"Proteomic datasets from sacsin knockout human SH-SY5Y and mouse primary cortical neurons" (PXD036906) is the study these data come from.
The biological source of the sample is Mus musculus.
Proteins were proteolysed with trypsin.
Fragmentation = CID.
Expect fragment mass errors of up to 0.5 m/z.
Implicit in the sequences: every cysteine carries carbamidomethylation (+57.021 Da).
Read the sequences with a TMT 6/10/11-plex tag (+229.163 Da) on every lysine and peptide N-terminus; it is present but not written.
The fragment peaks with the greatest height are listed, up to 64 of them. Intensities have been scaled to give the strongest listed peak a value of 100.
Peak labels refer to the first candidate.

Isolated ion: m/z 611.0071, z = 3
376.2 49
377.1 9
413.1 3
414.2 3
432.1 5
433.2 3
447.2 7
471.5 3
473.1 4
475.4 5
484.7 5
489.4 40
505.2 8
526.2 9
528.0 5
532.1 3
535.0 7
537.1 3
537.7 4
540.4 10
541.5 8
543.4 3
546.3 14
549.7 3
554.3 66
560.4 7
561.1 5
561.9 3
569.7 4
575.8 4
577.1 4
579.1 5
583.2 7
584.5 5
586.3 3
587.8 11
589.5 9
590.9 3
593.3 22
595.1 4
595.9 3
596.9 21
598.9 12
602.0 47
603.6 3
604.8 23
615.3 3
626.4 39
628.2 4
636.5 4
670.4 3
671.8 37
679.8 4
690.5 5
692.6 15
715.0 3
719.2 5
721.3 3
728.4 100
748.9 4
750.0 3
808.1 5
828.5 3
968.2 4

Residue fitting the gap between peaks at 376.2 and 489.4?
The match is leucine or isoleucine (L/I): gap 113.2, residue mass 113.1.

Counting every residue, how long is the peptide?
The peptide is 11 residues long.

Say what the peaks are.
376.2 y(1)+ +K | 489.4 y(2)+ +I | 546.3 y(7)++ | 593.3 b(3)+ +FTD | 671.8 b(9)++ | 526.2 b(7)-H2O++ | 728.4 b(10)++ or y(10)++

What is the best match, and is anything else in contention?
FTDFIDTCLIK
Certainty: 99%

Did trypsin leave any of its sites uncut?
Count: 0.

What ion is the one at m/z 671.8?
What appears at m/z 671.8 is b(9)++, namely the first 9 residues (FTDFIDTCL), charge 2+.